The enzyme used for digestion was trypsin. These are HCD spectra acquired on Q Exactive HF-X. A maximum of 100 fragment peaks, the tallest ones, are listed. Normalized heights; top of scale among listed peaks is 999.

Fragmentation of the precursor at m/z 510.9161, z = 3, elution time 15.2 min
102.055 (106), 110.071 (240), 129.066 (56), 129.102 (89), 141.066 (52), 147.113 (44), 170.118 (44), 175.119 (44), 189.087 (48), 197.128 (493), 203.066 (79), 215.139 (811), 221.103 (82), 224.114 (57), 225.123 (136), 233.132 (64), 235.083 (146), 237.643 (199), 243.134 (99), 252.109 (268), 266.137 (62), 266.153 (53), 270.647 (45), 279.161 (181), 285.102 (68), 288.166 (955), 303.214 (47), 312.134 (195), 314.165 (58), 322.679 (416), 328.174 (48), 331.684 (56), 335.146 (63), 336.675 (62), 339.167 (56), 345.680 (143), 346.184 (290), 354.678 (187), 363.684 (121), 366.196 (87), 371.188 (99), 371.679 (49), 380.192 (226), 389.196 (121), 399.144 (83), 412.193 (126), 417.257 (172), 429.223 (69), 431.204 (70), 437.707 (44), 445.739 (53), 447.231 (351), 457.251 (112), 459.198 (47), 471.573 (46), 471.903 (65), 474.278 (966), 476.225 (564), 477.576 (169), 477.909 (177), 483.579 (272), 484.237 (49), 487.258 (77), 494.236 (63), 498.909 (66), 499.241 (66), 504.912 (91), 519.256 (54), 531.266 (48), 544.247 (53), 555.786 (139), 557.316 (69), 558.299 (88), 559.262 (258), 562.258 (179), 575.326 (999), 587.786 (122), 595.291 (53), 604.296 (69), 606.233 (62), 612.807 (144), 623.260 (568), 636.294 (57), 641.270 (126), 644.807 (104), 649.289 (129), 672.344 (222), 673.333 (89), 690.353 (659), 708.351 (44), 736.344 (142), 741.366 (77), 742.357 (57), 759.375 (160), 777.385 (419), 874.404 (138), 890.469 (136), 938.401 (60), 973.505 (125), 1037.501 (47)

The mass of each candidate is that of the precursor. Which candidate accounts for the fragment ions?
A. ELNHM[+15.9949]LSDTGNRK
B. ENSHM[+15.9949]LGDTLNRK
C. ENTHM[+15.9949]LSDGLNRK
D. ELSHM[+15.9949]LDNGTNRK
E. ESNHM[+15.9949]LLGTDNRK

A. Series b and y, matched ions: 20 for A, 3 for B, 3 for C, 7 for D and 5 for E.

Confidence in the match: 99%
Explained peaks: {"102.055": "a1+", "110.071": "H immonium", "129.102": "y1-H2O+", "147.113": "y1+", "203.066": "internal-SD", "215.139": "a2+", "224.114": "internal-NH-CO", "225.123": "b2-H2O+", "237.643": "y4++", "243.134": "b2+", "252.109": "internal-NH", "279.161": "y5-H2O++", "285.102": "internal-HM[+15.9949]", "288.166": "y5++", "303.214": "y2+", "312.134": "b5-H2O++", "328.174": "internal-GNR", "336.675": "y6-H2O++", "339.167": "b3-H2O+", "345.680": "y6++", "380.192": "y7-H2O++", "389.196": "y7++", "399.144": "internal-NHM[+15.9949]", "412.193": "b7-H2O++", "417.257": "y3+", "429.223": "internal-TGNR", "445.739": "y8++", "457.251": "y4-NH3+", "474.278": "y4+", "476.225": "b4-H2O+", "487.258": "y9-CH4SO++", "494.236": "b4+", "504.912": "p-H2O+++", "519.256": "y9++", "555.786": "y10-CH4SO++", "557.316": "y5-H2O+", "558.299": "y5-NH3+", "575.326": "y5+", "587.786": "y10++", "612.807": "y11-CH4SO++", "623.260": "b5-H2O+", "636.294": "y11-NH3++", "641.270": "b5+", "644.807": "y11++", "672.344": "y6-H2O+", "673.333": "y6-NH3+", "690.353": "y6+", "736.344": "b6-H2O+", "759.375": "y7-H2O+", "777.385": "y7+", "890.469": "y8+", "938.401": "b8-H2O+", "973.505": "y9-CH4SO+", "1037.501": "y9+"}